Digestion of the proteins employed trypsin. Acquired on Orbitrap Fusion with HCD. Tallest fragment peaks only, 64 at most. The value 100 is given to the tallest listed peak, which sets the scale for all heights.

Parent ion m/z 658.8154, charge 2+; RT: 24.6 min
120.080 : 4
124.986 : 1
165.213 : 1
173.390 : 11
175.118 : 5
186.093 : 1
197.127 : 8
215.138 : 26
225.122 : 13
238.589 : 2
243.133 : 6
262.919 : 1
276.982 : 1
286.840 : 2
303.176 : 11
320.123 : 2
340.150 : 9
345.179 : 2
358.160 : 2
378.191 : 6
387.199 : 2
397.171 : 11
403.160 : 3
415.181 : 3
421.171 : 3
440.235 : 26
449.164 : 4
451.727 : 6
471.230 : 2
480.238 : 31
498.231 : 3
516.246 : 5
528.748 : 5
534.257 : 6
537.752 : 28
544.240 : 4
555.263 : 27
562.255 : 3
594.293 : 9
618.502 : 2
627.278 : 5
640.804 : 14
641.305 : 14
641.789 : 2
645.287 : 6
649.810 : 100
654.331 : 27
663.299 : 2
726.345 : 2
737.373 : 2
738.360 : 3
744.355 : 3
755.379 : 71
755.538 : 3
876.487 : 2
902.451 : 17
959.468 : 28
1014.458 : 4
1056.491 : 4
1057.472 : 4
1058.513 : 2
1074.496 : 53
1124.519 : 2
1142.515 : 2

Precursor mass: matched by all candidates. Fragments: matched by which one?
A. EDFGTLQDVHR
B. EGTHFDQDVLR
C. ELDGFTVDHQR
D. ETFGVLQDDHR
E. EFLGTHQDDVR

Pick C, ELDGFTVDHQR. The counts of b and y ions that match are 6 for A, 3 for B, 21 for C, 4 for D and 3 for E.

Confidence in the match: 0.99
Annotation: 649.810 precursor-18(2+); 755.379 y6; 1074.496 y9; 480.238 y8(2+); 537.752 y9(2+); 959.468 y8; 555.263 y4; 654.331 y5; 440.235 y3; 215.138 a2; 902.451 y7; 225.122 b2-18; 397.171 b4-18; 303.176 y2; 594.293 y10(2+); 340.150 b3-18; 451.727 y7(2+); 243.133 b2; 645.287 b6-18; 378.191 y6(2+); 534.257 a5; 528.748 y9-18(2+); 175.118 y1; 544.240 b5-18; 1057.472 y9-17; 1056.491 y9-18; 120.080 imm. F; 1014.458 b9; 415.181 b4; 421.171 DGFT internal; 744.355 b7-18; 562.255 b5; 358.160 b3; 737.373 y6-18; 663.299 b6; 320.123 DGF internal; 1142.515 b10; 471.230 y8-18(2+)